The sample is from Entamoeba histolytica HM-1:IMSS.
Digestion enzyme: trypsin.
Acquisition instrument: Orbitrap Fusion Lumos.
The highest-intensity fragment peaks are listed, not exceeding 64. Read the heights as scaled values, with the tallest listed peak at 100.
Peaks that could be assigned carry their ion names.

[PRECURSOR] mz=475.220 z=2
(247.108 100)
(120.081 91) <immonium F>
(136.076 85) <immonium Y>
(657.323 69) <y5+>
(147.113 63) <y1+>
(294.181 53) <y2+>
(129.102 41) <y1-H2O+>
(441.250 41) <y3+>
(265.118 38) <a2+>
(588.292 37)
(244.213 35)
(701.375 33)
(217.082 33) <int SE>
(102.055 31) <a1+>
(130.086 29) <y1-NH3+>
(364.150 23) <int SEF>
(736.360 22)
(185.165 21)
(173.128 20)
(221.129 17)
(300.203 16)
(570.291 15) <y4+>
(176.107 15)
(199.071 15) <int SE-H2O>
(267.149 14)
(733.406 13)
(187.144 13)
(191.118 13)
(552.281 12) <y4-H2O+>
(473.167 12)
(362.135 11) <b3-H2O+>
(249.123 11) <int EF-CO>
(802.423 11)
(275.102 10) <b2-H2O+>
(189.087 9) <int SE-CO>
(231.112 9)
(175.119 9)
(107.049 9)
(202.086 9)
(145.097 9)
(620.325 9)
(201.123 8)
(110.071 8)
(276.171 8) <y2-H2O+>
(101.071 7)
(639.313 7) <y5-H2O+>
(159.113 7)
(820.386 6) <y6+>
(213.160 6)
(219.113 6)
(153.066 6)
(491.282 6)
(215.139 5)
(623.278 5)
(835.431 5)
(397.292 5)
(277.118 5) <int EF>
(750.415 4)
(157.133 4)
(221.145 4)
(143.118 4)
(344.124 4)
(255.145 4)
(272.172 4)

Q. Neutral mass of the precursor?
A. 948.425 Da, i.e. (m/z − 1.00728) × 2.

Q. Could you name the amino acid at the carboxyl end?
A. That is lysine (K).

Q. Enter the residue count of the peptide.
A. 7 amino acid residues.

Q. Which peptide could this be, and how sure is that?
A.
1. EYSEFFK (99%)

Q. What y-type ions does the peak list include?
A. y1, y2, y3, y4, y5 and y6.

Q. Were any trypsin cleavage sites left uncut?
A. It has none.